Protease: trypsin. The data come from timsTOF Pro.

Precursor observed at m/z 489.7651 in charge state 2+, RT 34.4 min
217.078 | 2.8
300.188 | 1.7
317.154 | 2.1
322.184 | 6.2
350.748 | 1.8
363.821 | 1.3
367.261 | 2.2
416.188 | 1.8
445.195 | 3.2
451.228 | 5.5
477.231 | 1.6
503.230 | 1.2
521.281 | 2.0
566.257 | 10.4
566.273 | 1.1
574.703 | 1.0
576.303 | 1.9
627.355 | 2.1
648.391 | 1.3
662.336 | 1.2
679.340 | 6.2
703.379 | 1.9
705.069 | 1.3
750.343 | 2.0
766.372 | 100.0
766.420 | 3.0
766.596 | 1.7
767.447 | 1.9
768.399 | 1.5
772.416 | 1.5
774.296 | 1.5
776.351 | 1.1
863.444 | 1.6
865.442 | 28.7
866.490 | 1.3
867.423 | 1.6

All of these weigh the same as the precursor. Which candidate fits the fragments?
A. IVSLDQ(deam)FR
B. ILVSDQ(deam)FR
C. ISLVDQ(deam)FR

IVSLDQ(deam)FR, option A.

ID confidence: 99%
Assigned peaks:
| m/z | ion |
|---|---|
| 766.372 | y6 |
| 865.442 | y7 |
| 566.257 | y4 |
| 322.184 | y2 |
| 679.340 | y5 |
| 451.228 | y3 |
| 445.195 | internal SLDQ(deam) |
| 300.188 | b3 |